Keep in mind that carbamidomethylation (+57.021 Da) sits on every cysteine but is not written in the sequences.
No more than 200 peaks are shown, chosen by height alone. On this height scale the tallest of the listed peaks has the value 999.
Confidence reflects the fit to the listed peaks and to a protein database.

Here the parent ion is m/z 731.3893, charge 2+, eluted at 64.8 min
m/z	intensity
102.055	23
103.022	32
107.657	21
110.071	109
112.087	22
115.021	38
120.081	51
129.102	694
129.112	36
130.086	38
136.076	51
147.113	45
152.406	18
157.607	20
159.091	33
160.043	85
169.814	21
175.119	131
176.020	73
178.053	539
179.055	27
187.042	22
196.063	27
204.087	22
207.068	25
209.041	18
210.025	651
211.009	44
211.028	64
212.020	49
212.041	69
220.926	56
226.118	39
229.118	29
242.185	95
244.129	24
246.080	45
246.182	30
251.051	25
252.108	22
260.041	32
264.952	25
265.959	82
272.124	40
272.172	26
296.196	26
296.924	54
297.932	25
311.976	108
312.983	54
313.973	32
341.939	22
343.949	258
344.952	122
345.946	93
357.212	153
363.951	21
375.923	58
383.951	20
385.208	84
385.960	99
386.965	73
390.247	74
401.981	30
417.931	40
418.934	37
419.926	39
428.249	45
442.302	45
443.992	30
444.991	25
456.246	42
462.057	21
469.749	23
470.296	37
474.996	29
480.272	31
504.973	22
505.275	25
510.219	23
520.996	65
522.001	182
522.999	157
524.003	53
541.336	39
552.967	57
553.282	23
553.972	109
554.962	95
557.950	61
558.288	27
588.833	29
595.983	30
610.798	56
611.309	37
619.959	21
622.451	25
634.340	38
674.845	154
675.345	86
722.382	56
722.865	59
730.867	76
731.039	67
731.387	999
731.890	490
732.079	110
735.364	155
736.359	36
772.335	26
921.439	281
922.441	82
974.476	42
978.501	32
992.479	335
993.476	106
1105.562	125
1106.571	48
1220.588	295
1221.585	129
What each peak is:
  175.119 y1 +R
  390.247 y3 +SK
  505.275 y4 +D
  735.364 y6 +TE
  921.439 y7 +W
  992.479 y8 +A
  1105.562 y9 +I
  553.282 y9 2+
  1220.588 y10 +D
  610.798 y10 2+
  674.845 y11 2+ +K
  242.185 b2 +IK
  357.212 b3 +D
  470.296 b4 +I
  541.336 b5 +A
  442.302 a4
  722.382 precursor-H2O 2+
  731.387 precursor 2+
  428.249 internal KDIA
  102.055 immonium E
  112.087 immonium R-NH3
  129.112 immonium R
  159.091 immonium W
  675.345 y11 2+ M+1
  731.890 precursor 2+ M+1
  922.441 y7 M+1
  993.476 y8 M+1
  1106.571 y9 M+1
  1221.585 y10 M+1
Peptide: IKDIAWTEDSKR, probability 0.99
PTMs: none; Molecular formula: C64H104N18O21; Calculated mass: 1460.7623 Da; Precursor mass error: +1.2 ppm; Bond coverage: 9 of 11; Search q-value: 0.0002; Stretches of unproven order: T7-E8, S10-K11

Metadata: The study covers Homo sapiens and Mus musculus. Enzyme used for proteolysis: trypsin. For these measurements the instrument was Q Exactive.